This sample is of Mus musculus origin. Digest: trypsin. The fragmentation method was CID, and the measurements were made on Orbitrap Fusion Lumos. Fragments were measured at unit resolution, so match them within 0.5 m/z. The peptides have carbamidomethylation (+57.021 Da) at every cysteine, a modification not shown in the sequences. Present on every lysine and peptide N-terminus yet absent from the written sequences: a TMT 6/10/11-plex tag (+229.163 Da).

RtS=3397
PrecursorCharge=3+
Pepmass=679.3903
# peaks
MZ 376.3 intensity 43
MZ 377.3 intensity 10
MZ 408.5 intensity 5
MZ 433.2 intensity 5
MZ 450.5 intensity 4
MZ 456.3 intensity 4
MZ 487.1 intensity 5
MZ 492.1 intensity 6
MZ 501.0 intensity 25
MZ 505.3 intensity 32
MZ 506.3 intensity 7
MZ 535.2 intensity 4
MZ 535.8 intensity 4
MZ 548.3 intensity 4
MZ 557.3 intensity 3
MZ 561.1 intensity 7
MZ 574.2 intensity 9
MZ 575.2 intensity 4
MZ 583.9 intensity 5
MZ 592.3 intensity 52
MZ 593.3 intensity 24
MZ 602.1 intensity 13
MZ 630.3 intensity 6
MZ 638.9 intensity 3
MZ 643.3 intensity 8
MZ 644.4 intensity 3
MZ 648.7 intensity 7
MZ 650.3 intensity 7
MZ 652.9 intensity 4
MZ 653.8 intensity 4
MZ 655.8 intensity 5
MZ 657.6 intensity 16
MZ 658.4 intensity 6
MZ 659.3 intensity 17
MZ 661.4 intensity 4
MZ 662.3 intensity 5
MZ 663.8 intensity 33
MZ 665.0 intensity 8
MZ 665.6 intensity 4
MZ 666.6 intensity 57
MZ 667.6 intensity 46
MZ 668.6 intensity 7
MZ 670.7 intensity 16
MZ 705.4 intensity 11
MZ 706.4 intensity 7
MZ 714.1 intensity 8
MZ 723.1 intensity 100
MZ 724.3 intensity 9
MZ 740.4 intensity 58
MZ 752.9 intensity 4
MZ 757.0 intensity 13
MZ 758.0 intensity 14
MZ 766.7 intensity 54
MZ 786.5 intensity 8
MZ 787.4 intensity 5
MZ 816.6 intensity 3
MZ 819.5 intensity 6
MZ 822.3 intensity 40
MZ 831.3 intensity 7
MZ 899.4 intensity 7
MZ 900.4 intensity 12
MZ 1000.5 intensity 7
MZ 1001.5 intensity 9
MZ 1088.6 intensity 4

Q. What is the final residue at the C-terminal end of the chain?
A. Lysine, written K.

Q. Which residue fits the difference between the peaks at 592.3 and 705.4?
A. The gap equals 113.1 and corresponds to leucine or isoleucine (L/I), which has a residue mass of 113.1.

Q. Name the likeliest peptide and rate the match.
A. ILTTQLTSDELSEK
Conf.: 0.99
Close rivals: n/a

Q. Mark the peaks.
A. y1 (376.3); y1 iso1 (377.3); b2 (456.3); b7++ (501.0); y2 (505.3); y2 iso1 (506.3); b3 (557.3); y3 (592.3); y3 iso1 (593.3); b9++ (602.1); b10-H2O++ (657.6); b10++ (666.6); y4 (705.4); b11++ (723.1); y11++ (740.4); b12++ (766.7); b5 (786.5); b5 iso1 (787.4)

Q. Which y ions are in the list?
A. y1, y2, y3, y4 and y11.

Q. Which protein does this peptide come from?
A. Metaxin-2 (Mtx2, O88441), residues 222 to 235.

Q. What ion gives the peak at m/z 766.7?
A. The peak at m/z 766.7 is assigned to b12++, which represents the first 12 residues (ILTTQLTSDELS), charge 2+.